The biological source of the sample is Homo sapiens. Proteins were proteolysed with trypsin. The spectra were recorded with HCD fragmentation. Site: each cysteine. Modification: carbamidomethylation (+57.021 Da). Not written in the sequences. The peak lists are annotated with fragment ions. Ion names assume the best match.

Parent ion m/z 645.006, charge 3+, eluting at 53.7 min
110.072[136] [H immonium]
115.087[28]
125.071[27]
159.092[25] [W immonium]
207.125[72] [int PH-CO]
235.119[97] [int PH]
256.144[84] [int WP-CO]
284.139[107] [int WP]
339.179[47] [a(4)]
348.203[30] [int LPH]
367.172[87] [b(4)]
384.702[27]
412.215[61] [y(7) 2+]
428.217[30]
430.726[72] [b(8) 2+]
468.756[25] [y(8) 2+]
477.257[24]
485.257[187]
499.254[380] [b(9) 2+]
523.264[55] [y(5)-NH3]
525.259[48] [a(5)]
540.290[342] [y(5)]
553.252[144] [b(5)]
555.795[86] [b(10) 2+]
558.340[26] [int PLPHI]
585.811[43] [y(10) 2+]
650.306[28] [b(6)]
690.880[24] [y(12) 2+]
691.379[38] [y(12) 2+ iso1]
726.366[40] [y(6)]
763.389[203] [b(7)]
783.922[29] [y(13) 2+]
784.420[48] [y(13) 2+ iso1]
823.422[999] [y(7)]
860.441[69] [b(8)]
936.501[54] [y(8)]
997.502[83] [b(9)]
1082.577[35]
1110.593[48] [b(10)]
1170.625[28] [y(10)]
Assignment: SAAHWPLPHIPWPGPNR
Assignment confidence: confident, 99%
Elemental formula: C92H129N27O20
Intensity explained: 91%
Bond coverage: 9 of 16
Protein match: Putative nucleotidyltransferase MAB21L1 (MAB21L1, Q13394)
Neutral mass: 1931.996 Da